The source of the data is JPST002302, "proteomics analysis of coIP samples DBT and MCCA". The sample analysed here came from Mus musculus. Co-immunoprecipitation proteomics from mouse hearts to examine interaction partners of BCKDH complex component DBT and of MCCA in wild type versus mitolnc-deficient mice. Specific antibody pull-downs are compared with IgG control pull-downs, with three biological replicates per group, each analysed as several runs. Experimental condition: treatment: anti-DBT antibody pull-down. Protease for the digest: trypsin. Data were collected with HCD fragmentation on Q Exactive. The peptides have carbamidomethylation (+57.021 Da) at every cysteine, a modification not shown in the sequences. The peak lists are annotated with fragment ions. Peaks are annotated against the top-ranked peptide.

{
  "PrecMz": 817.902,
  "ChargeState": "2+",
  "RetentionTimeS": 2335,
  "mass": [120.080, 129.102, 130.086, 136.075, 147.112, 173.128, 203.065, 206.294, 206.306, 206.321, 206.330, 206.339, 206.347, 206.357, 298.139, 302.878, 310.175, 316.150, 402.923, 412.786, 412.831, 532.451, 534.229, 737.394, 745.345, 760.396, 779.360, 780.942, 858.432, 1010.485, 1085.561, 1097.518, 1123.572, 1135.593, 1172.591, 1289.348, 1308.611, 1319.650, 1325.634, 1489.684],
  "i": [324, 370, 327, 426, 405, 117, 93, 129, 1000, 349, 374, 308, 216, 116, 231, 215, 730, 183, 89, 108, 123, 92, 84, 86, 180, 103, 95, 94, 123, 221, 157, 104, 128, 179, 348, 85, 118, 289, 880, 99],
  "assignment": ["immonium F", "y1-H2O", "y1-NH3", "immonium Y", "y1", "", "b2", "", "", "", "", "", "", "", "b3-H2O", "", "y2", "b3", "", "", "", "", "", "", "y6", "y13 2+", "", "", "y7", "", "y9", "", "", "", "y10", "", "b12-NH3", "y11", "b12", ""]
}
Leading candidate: DSIFSNLIGQLDYK + a sodium ion in place of a proton (+21.982 Da) (site open)
How sure: highly likely
Protein's organism: Mus musculus